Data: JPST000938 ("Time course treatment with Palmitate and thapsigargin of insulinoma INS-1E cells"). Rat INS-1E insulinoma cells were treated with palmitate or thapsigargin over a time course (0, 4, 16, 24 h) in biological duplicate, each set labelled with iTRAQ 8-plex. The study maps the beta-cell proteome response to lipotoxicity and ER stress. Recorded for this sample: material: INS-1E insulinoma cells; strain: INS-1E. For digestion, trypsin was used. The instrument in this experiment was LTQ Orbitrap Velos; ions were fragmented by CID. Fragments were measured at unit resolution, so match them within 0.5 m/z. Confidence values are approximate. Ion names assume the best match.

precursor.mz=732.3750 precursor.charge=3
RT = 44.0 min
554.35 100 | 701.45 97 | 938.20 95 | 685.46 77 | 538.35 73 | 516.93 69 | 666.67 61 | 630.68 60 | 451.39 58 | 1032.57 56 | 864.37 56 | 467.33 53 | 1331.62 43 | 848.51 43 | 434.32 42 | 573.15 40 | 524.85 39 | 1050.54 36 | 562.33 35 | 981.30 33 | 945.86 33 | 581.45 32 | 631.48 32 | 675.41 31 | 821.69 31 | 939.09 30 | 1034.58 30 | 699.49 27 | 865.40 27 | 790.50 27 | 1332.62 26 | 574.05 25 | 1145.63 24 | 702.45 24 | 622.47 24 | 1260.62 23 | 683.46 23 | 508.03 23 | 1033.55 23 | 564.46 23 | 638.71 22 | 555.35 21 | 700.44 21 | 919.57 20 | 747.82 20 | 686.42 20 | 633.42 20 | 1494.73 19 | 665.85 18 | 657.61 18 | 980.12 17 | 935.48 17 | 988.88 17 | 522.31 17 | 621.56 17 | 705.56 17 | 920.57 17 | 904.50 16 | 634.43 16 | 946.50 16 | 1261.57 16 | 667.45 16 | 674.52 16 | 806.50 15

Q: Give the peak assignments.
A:
- 451.39: y1+
- 538.35: y2+
- 701.45: y3+
- 864.37: y4+
- 935.48: y5+
- 1050.54: y6+
- 434.32: b1+
- 562.33: b2+
- 675.41: b3+
- 790.50: b4+
- 904.50: b5+
- 1032.57: b6+
- 516.93: b6++
- 1145.63: b7+
- 573.15: b7++
- 1260.62: b8+
- 630.68: b8++
- 1331.62: b9+
- 666.67: b9++
- 1494.73: b10+
- 747.82: b10++
- 683.46: y3-H2O+
- 508.03: b6-H2O++
- 564.46: b7-H2O++
- 702.45: y3+ isotope
- 865.40: y4+ isotope
- 1033.55: b6+ isotope
- 1261.57: b8+ isotope
- 1332.62: b9+ isotope

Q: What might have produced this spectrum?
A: [+304.2054]-EQLDNQLDAYM[+31.9898]SK[+304.2054]
Posterior probability: 0.90
Lower-ranked matches: none found